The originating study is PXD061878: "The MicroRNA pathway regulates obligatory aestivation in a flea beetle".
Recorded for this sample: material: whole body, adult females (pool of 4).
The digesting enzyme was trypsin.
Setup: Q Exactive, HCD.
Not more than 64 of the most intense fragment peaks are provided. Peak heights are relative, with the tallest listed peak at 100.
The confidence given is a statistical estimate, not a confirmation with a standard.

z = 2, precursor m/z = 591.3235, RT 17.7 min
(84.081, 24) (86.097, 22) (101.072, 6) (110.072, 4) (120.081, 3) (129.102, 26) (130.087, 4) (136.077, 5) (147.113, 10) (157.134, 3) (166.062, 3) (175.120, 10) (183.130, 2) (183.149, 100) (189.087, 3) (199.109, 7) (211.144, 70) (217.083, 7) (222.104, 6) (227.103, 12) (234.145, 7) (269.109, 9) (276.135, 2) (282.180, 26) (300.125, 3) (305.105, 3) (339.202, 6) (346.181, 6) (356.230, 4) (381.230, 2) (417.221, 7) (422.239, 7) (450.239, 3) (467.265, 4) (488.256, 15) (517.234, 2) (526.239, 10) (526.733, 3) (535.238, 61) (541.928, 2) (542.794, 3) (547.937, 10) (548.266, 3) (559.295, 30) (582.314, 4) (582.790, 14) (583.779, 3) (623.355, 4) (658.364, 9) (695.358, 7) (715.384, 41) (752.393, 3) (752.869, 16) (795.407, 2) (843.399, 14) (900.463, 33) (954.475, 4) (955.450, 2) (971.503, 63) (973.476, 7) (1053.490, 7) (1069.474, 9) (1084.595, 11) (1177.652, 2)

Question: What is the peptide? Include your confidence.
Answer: PLAGQGVAAAGNR 99%

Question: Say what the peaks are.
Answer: 175.12 = y1 | 346.18 = y3 | 417.22 = y4 | 488.26 = y5 | 559.30 = y6 | 658.36 = y7 | 715.38 = y8 | 900.46 = y10 | 971.50 = y11 | 1084.60 = y12 | 542.79 = y12^2 | 211.14 = b2 | 282.18 = b3 | 339.20 = b4 | 467.27 = b5 | 623.36 = b7 | 954.48 = y11-17 | 450.24 = b5-17 | 183.15 = a2 | 582.31 = parent-18^2 | 86.10 = imm(L/I) | 101.07 = imm(Q)

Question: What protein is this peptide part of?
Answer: Polyadenylate-binding protein (PSYICH_LOCUS4465, A0A9P0CNQ4), residues 492 to 504.

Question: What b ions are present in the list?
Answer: b2, b3, b4, b5 and b7.